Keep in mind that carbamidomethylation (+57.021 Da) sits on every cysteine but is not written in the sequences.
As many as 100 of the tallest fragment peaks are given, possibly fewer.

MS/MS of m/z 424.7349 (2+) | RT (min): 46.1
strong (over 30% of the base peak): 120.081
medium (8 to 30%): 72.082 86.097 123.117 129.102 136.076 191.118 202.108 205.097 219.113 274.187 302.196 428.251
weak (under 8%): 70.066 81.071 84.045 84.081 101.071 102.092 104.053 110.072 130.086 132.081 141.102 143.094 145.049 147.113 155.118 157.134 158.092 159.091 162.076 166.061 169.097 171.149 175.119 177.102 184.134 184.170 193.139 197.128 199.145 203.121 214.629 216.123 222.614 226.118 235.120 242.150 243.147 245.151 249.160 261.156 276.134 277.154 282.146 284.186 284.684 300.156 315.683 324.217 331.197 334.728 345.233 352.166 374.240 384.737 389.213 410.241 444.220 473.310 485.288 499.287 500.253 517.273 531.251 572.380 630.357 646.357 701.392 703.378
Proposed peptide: FALQDVR
Posterior probability: 99%
PTMs: none; Theoretical neutral mass: 847.4552 Da; Precursor mass error: +0.1 ppm; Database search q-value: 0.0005; Residues the ladder does not order: none
Fragment ions: 72.082 (imm V) | 84.045 (imm Q-NH3) | 86.097 (imm L/I) | 101.071 (imm Q) | 120.081 (imm F) | 158.092 (y1-NH3+) | 175.119 (y1+) | 191.118 (a2+) | 219.113 (b2+) | 242.150 (internal LQ) | 274.187 (y2+) | 315.683 (y5++) | 389.213 (y3+) | 517.273 (y4+) | 630.357 (y5+) | 701.392 (y6+)
Another precursor seems to contribute: FGFAPPSK/2 at m/z 425.73, with 147.113 (y1+) | 205.097 (b2+) | 331.197 (y3+) | 352.166 (b3+) | 428.251 (y4+) | 499.287 (y5+) | 646.357 (y6+) | 703.378 (y7+)

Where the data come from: Sampled organism(s): Ectocarpus siliculosus. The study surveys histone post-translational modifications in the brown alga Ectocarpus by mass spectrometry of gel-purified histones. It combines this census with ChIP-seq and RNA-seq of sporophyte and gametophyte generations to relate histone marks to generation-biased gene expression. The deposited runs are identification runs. Recorded for this sample: strain: Ec32; material: histones from isolated nuclei; extract: acid-extracted histones, SDS-PAGE gel band, protease digest. Peptides were generated by digestion with trypsin. The measurements used Q Exactive HF-X as the mass spectrometer and HCD for fragmentation.